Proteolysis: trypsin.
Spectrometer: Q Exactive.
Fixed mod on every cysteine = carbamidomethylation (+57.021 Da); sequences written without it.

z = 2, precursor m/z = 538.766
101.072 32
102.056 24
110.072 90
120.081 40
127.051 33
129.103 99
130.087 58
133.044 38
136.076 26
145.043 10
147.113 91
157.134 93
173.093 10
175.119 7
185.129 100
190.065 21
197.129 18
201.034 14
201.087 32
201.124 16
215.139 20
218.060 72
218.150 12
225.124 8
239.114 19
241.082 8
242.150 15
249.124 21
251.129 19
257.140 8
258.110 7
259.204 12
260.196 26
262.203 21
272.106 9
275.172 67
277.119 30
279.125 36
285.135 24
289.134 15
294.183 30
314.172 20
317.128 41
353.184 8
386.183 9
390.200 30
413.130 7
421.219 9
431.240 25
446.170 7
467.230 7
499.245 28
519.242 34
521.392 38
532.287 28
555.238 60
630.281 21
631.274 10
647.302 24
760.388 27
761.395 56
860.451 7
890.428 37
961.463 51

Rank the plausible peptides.
CGVEVTHFK
Match probability: 99%

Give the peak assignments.
147.11 = y1 +K, 294.18 = y2 +F, 431.24 = y3 +H, 532.29 = y4 +T, 218.06 = b2 +CG, 317.13 = b3 +V, 446.17 = b4 +E, 129.10 = y1-18, 130.09 = y1-17, 133.04 = a1, 190.07 = a2, 289.13 = a3, 386.18 = int. THF, 102.06 = imm(E), 110.07 = imm(H), 120.08 = imm(F)
Looks chimeric with: IAELQEDGAK/2 at m/z 537.28, with 185.13 = b2, 218.15 = y2, 275.17 = y3, 314.17 = b3, 390.20 = y4, 519.24 = y5, 647.30 = y6, 760.39 = y7